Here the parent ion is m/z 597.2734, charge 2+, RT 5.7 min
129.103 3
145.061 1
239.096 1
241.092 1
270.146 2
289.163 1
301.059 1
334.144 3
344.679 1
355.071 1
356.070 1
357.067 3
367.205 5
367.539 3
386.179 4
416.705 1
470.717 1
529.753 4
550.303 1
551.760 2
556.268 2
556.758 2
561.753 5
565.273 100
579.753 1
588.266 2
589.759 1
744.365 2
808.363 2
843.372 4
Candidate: GGRDSRSGSPM(ox)A (possible, 60%)
Neutral mass: 1192.532 Da
Peak assignments: y3-CH4SO 270.146 | y3 334.144 | b4 386.179 | b10-NH3^2 470.717 | precursor-CH4SO^2 565.273 | precursor-H2O^2 588.266 | y8-CH4SO 744.365 | y8 808.363 | b9-NH3 843.372

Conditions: The material is from Mus musculus. The peptides were analyzed without enzymatic digestion. The fragmentation method was HCD.